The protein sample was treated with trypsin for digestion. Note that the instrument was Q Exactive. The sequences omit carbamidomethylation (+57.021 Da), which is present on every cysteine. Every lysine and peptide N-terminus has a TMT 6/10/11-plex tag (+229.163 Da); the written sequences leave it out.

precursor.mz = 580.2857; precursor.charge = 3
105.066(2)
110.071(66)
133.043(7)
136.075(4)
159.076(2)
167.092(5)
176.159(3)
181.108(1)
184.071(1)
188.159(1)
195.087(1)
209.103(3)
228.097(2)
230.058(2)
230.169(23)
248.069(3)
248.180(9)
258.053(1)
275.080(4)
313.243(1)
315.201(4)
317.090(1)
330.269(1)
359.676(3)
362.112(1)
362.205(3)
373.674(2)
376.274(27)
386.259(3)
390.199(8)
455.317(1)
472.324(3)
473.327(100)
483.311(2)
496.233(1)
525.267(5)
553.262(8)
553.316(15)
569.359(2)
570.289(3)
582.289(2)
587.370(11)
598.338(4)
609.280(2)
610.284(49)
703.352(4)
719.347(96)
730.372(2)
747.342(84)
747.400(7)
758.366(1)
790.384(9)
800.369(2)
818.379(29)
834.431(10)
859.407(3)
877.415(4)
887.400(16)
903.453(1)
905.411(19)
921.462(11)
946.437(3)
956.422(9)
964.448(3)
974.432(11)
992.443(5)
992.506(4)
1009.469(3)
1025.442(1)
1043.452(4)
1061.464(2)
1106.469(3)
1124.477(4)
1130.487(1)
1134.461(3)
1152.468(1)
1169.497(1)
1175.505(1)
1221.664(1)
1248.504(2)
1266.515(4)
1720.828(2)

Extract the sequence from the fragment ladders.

From precursor m/z 580.2857 and charge 3+, the neutral mass comes to 1737.835 Da.

The y ions, taken from the C-terminus, build up from water plus a proton (19.018):
y1 376.274: +357.256 = K(+229.16)
y2 473.327: +97.053 = P
y3 587.370: +114.043 = N
y4 747.400: +160.030 = C(+57.02)
y5 834.431: +87.031 = S
y6 921.462: +87.031 = S
y7 992.506: +71.044 = A
Delta (MH+ - last y): 746.34 = an unresolved gap

b series (read from the N-terminus; start 1.007, a proton):
b1 390.199: +389.192 = C(+57.02) with the terminal +229.16
b2 553.262: +163.063 = Y
b3 610.284: +57.022 = G
b4 747.342: +137.058 = H
b5 818.379: +71.037 = A
b6 905.411: +87.032 = S
b7 992.443: +87.032 = S
b8 1152.468: +160.025 = C(+57.02)
b9 1266.515: +114.047 = N
The gap from the last b ion to the whole peptide (MH+, less water) is 454.32, which corresponds to a gap (could be K(+229.16) + P, in either order)

Result: CYGHASSCNPK, 1737.833 Da (calculated).

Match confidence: 99%
Matched peaks:
110.071: imm H
133.043: imm C(cam)
136.075: imm Y
159.076: internal AS
167.092: internal GH-CO
181.108: internal HA-CO
195.087: internal GH
209.103: internal HA
230.058: internal SC-H2O
230.169: whole tag
248.069: internal SC
275.080: internal CN
362.112: internal SCN
362.205: a1
376.274: y1
390.199: b1
455.317: y2-H2O
473.327: y2
525.267: a2
553.262: b2
569.359: y3-H2O
582.289: a3
587.370: y3
610.284: b3
719.347: a4
730.372: y4-NH3
747.342: b4
747.400: y4
790.384: a5
800.369: b5-H2O
818.379: b5
834.431: y5
877.415: a6
887.400: b6-H2O
903.453: y6-H2O
905.411: b6
921.462: y6
964.448: a7
974.432: b7-H2O
992.443: b7
992.506: y7
1124.477: a8
1134.461: b8-H2O
1152.468: b8
1248.504: b9-H2O
1266.515: b9